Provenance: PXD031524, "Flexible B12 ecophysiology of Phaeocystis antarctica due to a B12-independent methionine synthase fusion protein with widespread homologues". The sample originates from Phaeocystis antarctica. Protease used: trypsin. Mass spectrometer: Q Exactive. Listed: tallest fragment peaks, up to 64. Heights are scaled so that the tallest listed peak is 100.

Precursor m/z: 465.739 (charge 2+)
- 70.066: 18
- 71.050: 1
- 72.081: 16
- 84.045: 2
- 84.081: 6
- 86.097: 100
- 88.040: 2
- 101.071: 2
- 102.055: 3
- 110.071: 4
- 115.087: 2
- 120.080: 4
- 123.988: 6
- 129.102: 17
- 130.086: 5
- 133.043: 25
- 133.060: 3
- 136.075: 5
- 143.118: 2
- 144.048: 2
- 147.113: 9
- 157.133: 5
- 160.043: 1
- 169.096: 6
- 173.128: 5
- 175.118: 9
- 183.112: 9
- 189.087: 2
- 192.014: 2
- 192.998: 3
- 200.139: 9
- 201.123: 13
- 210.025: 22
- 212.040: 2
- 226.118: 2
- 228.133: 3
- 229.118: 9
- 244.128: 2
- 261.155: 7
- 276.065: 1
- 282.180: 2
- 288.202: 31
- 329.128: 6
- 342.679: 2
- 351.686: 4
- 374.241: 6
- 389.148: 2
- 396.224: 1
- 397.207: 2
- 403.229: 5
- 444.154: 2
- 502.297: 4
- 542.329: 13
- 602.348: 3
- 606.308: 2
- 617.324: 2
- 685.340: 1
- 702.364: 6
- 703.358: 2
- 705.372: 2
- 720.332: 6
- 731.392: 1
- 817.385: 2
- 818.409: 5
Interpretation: LDC[+57.0215]PALNK, probability 99%
Modifications: carbamidomethylation on C3; Calculated monoisotopic mass: 929.4641 Da; Bonds covered: 6 of 7; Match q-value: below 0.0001; Organism: Phaeocystis antarctica; Observed mass: 929.463 Da; Order not shown by the fragments: P4-A5
Assignments: {"y1 +K": 147.113, "y2 +N": 261.155, "y3 +L": 374.241, "y5 +PA": 542.329, "y6 +C[+57.0215]": 702.364, "y6^2": 351.686, "y7 +D": 817.385, "b2 +LD": 229.118, "b3 +C[+57.0215]": 389.148, "y1-H2O": 129.102, "y1-NH3": 130.086, "y2-NH3": 244.128, "a2": 201.123, "int PA": 169.096, "int LN-CO": 200.139, "int LN": 228.133, "int DC[+57.0215]": 276.065, "int PAL": 282.180, "int C[+57.0215]PA": 329.128, "int PALN": 396.224, "int DC[+57.0215]PA": 444.154, "imm P": 70.066, "imm K-NH3": 84.081, "imm L/I": 86.097, "imm D": 88.040, "imm C(cam)": 133.043}